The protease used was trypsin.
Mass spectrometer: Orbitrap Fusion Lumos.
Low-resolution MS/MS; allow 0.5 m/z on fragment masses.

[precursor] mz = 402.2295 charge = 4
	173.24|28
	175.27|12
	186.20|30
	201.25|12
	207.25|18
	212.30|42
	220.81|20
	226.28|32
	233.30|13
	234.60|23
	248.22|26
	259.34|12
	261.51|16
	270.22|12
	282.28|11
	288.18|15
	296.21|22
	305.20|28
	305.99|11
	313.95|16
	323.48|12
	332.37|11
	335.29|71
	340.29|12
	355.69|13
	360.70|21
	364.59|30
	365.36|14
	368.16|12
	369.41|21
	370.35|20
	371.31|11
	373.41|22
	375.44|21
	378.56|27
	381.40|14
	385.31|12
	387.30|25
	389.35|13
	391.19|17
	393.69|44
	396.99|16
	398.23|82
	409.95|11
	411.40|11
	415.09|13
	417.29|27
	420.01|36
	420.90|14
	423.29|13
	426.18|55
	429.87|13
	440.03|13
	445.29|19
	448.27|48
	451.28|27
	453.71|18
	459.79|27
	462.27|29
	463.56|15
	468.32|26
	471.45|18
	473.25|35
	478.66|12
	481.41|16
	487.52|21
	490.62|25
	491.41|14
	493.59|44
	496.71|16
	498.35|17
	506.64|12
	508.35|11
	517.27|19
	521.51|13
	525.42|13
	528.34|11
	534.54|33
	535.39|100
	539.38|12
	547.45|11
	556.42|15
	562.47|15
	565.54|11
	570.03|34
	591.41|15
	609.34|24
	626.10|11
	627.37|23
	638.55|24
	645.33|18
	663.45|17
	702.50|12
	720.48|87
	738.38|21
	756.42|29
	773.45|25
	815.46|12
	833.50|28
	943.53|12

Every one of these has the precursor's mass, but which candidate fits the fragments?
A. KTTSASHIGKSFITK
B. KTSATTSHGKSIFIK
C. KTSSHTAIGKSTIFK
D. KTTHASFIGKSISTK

Answer: D, KTTHASFIGKSISTK. b and y ions with a match: 13 for A, 8 for B, 8 for C and 29 for D.

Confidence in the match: firm
What each peak is: 248.22: y2, 270.22: b5^2, 335.29: y3, 417.29: y8^2, 426.18: y12^3, 448.27: y4, 451.28: b4-NH3, 468.32: b4, 493.59: y14^3, 534.54: y10^2, 535.39: y5, 539.38: b5, 570.03: y11^2, 609.34: b6-NH3, 638.55: y12^2, 663.45: y6, 720.48: y7, 773.45: b7, 833.50: y8, 943.53: b9